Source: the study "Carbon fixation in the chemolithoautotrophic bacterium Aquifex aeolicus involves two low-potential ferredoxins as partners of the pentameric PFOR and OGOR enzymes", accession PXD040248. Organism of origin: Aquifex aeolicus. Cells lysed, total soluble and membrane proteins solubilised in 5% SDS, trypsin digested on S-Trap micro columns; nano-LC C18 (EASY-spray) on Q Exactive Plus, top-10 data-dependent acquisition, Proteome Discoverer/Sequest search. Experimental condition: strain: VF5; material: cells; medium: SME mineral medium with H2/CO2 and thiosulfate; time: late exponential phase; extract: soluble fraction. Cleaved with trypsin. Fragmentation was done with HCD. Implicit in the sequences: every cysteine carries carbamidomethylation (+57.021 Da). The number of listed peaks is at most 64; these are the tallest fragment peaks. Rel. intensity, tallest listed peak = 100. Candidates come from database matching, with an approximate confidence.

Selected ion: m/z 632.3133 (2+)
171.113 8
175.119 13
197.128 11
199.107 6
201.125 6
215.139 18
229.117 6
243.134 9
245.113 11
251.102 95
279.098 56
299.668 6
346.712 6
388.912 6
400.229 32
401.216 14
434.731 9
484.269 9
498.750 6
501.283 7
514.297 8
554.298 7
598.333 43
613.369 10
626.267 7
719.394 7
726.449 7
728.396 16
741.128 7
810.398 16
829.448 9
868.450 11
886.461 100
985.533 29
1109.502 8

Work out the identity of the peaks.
{"245.11": "y2", "401.22": "y3", "514.30": "y4", "613.37": "y5", "728.40": "y6", "829.45": "y7", "886.46": "y8", "985.53": "y9", "279.10": "b2", "868.45": "y8-H2O", "434.73": "y8-H2O 2+", "484.27": "y9-H2O 2+", "251.10": "a2"}

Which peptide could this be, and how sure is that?
DYVGTDVIRPE [99%]

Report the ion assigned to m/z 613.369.
The peak at m/z 613.369 is y5: the last 5 residues (VIRPE), charge 1+.

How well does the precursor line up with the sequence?
The error is -1.8 ppm, given a calculated m/z of 632.3144.

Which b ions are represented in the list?
b2.